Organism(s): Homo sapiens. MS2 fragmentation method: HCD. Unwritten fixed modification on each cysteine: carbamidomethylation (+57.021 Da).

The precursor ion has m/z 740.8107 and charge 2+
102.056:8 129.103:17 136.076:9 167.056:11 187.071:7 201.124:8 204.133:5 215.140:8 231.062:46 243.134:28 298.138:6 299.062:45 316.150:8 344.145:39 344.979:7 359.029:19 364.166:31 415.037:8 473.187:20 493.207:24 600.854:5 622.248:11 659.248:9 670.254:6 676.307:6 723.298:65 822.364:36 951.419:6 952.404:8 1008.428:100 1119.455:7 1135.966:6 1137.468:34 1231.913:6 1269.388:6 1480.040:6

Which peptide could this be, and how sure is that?
DDLEGEVTEECGK
Confidence: almost certain, 99%

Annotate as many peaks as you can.
204.133 (y2), 364.166 (y3), 493.207 (y4), 622.248 (y5), 723.298 (y6), 822.364 (y7), 951.419 (y8), 1008.428 (y9), 1137.468 (y10), 231.062 (b2), 344.145 (b3), 473.187 (b4), 659.248 (b6), 129.103 (y1-18), 1119.455 (y10-18), 316.150 (a3), 187.071 (internal EG), 201.124 (internal VT), 215.140 (internal LE-28), 243.134 (internal LE), 102.056 (imm. E)